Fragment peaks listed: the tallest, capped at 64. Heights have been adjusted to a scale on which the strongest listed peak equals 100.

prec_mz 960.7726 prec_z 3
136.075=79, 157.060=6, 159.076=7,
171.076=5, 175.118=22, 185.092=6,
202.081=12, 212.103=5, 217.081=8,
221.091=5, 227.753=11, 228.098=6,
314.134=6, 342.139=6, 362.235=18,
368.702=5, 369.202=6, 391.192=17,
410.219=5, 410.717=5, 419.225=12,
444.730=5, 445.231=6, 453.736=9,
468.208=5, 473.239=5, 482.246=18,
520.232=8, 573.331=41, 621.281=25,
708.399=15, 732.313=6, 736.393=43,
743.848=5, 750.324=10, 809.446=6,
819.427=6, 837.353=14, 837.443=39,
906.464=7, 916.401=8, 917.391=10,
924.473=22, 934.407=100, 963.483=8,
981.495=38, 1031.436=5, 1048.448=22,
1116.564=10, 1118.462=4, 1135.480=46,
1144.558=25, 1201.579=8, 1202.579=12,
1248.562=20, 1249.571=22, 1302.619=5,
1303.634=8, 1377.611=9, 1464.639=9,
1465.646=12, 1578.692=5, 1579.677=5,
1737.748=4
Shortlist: {"[+304.2071]-GPNYTSGYGTNSELSNPSETESER": 0.99}
PTMs: a TMTpro tag on the N-terminus | Elemental formula: C113[13C]7H183N31[15N]2O49 | Calculated monoisotopic mass: 2879.3018 Da | Share of listed intensity explained: 86% | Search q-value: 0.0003 | From protein: RNA-binding protein FXR1 (FXR1, P51114) | Location: 392-415 | Organism: Homo sapiens | Observed mass: 2879.296 Da | Residues whose order the peaks leave open: P2-N3, S22-E23
Assignments:
934.407 y8
136.075 immonium Y
1135.480 y10
736.393 b4
573.331 b3
837.443 b5
981.495 b7
1144.558 b8
621.281 y5
924.473 b6
1048.448 y9
175.118 y1
1249.571 y11 13C
1248.562 y11
362.235 b1
391.192 y3
708.399 a4
837.353 y7
202.081 int. NS
1465.646 y13 13C
1202.579 b9 13C
750.324 y6
917.391 y8-NH3
1116.564 a8
1464.639 y13
1377.611 y12
1201.579 b9
1303.634 b10 13C
520.232 y4
916.401 y8-H2O
963.483 b7-H2O
217.081 int. SE
159.076 int. GT
906.464 b6-H2O
314.134 int. PSE
809.446 a5
819.427 b5-H2O
185.092 int. PS
732.313 y6-H2O
1031.436 y9-NH3
221.091 int. GY
1302.619 b10
1578.692 y14
212.103 int. PN
1118.462 y10-NH3

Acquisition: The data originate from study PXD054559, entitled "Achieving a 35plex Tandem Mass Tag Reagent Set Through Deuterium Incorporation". The sample was obtained from Homo sapiens. The peptides result from digestion with trypsin. Fragmentation | HCD.